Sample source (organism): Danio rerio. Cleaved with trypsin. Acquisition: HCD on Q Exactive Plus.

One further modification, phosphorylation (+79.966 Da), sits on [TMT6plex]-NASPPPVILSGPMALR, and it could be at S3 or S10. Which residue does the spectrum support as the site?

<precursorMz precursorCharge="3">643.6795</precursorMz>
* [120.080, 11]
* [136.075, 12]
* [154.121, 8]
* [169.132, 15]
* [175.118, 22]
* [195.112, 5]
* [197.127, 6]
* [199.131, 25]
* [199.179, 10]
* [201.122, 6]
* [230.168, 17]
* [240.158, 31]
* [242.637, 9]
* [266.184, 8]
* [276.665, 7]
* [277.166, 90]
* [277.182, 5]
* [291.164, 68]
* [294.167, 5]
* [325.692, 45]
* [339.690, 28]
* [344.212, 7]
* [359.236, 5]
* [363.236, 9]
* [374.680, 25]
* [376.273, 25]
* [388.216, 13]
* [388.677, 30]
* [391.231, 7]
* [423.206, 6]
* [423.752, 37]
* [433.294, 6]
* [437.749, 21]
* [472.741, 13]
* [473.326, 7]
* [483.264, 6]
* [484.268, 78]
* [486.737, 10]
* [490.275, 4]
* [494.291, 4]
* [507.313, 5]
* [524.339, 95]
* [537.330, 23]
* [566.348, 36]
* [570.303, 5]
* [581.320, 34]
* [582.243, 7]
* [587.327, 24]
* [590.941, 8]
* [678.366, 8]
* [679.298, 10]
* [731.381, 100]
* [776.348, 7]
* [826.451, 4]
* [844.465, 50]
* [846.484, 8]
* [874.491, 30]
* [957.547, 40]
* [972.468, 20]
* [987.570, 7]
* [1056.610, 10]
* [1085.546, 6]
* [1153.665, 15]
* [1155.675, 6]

ion(s): y7 at 731.381, y8 at 844.465 and y9 at 957.547 | fits: S3 | does not fit: S10. The modification lies on S3, hence [TMT6plex]-NAS[Phospho]PPPVILSGPMALR.

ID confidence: 99%
Fragment annotation: 175.118: y1 +R, 359.236: y3 +AL, 490.275: y4 +M, 587.327: y5 +P, 294.167: y5^2+, 731.381: y7 +SG, 844.465: y8 +L, 957.547: y9 +I, 1056.610: y10 +V, 1153.665: y11 +P, 344.212: b1 +[TMT6plex]-N, 582.243: b3 +AS[Phospho], 679.298: b4 +P, 776.348: b5 +P, 972.468: b7 +PV, 1085.546: b8 +I, 570.303: y5-17, 826.451: y8-18, 484.268: b3-98, 581.320: b4-98, 678.366: b5-98, 874.491: b7-98, 987.570: b8-98, 391.231: int. PPPV, 230.168: tag ion